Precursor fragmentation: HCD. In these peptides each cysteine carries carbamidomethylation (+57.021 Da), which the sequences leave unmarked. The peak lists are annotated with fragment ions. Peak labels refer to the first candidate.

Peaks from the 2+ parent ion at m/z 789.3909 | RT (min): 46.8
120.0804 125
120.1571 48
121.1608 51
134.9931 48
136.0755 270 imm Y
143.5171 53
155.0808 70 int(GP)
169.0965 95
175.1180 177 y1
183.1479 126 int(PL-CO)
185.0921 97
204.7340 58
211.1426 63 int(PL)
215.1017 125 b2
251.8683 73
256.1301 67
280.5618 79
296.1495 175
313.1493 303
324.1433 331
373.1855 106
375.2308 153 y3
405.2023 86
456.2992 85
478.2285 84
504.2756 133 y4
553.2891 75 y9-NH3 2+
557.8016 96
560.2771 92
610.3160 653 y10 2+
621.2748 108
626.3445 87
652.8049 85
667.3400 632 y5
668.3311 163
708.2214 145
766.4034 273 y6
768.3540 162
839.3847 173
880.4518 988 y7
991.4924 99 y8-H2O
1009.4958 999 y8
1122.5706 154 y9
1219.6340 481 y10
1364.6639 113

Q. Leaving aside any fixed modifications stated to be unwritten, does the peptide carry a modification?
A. No, none to report.

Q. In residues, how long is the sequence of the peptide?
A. Length: 14 residues.

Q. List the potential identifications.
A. VDSGPLENVYESIR (almost certain)